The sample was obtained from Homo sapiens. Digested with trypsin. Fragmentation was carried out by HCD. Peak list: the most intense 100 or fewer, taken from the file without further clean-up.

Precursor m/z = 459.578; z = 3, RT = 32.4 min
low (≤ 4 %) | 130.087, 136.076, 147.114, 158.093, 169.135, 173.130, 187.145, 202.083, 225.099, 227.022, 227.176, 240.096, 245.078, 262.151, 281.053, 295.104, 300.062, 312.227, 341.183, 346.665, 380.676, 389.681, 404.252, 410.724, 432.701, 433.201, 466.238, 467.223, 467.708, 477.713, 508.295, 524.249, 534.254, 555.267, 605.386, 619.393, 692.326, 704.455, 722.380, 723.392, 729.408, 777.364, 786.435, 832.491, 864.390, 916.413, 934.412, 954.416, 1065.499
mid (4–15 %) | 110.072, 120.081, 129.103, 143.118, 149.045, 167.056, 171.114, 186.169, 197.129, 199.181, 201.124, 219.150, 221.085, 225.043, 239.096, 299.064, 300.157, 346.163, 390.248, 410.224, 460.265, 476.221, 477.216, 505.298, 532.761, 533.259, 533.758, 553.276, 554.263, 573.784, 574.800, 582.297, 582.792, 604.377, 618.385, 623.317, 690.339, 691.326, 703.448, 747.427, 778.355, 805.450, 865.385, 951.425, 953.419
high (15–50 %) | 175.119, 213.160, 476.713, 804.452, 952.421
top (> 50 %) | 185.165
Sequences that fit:
#1 VIVLSSSHSYQ[+0.9840]R (prob. 0.99)
Modifications: deamidation on Q11; Formula: C60H97N17O20; Explained intensity: 52%; Neutral mass: 1375.712 Da; Stretches of unproven order: V1-I2, Y10-Q11
Fragment ions:
ion	m/z
imm. H	110.072
imm. Y	136.076
y1-NH3	158.093
internal-LS-CO	173.130
y1	175.119
a2	185.165
a2+i	186.169
internal-LS	201.124
b2	213.160
internal-SH	225.099
b3	312.227
y5^2	346.163
y5^2+i	346.665
y6-H2O^2	380.676
y6^2	389.681
y7^2	433.201
y3	467.223
y8-H2O^2	467.708
y8^2	476.713
y8^2+i	477.216
y9-H2O^2	524.249
y9^2	533.259
y9^2+i	533.758
y4	554.263
y4+i	555.267
y10-H2O^2	573.784
y10^2	582.792
y5	691.326
y5+i	692.326
y6	778.355
y7	865.385
y8-H2O	934.412
y8	952.421
y8+i	953.419
y8+2i	954.416
y9	1065.499